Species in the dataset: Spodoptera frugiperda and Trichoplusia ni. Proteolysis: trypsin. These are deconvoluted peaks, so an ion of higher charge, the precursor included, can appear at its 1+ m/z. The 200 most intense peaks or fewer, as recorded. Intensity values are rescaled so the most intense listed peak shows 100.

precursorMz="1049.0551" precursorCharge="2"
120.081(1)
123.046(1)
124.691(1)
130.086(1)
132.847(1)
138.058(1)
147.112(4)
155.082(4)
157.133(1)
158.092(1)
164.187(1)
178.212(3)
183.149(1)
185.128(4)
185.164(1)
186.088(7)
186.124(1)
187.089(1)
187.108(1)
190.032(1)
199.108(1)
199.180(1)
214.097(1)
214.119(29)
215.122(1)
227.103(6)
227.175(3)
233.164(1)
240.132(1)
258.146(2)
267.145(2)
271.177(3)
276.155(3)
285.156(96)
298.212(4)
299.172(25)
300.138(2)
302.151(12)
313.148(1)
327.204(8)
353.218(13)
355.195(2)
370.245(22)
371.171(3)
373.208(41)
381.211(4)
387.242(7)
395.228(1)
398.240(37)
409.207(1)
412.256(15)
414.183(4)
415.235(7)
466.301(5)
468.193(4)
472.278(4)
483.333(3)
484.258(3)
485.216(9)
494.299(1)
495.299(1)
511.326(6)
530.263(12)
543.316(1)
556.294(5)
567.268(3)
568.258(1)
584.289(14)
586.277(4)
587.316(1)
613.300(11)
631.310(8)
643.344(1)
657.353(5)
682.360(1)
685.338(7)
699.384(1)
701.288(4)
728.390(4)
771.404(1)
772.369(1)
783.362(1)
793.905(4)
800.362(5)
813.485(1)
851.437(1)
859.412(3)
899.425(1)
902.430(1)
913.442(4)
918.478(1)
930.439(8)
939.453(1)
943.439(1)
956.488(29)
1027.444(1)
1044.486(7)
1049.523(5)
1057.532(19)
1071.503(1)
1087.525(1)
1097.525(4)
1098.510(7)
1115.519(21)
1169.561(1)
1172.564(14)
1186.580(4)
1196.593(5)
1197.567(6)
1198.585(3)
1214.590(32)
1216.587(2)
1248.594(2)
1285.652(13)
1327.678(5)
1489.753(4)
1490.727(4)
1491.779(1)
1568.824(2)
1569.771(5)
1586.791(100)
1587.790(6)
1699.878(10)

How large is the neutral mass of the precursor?
Neutral mass = 2 × (m/z − 1.00728) = 2096.096 Da.

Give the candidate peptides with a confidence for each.
1. VNAILPGFIDTPMANAVPEK, very strong

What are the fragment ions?
immonium F at 120.08, y_1-NH3 at 130.09, y_1 at 147.11, int PG at 155.08, int AI-CO at 157.13, int NA-CO at 158.09, int AI at 185.13, int NA at 186.09, a_2 at 186.12, int NA M+1 at 187.09, int TP at 199.11, int IL-CO at 199.18, b_2 at 214.12, b_2 M+1 at 215.12, int PE at 227.10, int IL at 227.18, y_2-H2O at 258.15, b_3-H2O at 267.15, y_2 at 276.16, b_3 at 285.16, int AIL at 298.21, int NAI at 299.17, int PMA at 300.14, int PGF at 302.15, y_3-H2O at 355.20, a_4 at 370.25, y_3 at 373.21, b_4-NH3 at 381.21, b_4 at 398.24, int NAIL at 412.26, int PMAN at 414.18, int LPGF at 415.24, y_4 at 472.28, a_5 at 483.33, int PMANA at 485.22, b_5-NH3 at 494.30, b_5 at 511.33, int PGFID at 530.26, y_5 at 543.32, int PMANAV at 584.29, int PGFIDT at 631.31, y_6 at 657.35, y_7 at 728.39, y_15(2+) at 793.91, y_9-NH3 at 939.45, y_9 at 956.49, y_10 at 1057.53, y_11 at 1172.56, y_12 at 1285.65, y_14 at 1489.75, y_15-NH3 at 1569.77, y_15 at 1586.79, y_15 M+1 at 1587.79, y_16 at 1699.88

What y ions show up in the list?
y1, y2, y3, y4, y5, y6, y7, y9, y10, y11, y12, y14, y15 and y16.

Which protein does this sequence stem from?
(3R)-3-hydroxyacyl-CoA dehydrogenase (LOC113494539, A0A7E5VKA9, Trichoplusia ni), residues 189 to 208.

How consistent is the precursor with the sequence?
m/z calculated: 1049.0561. Resulting error: -0.9 ppm.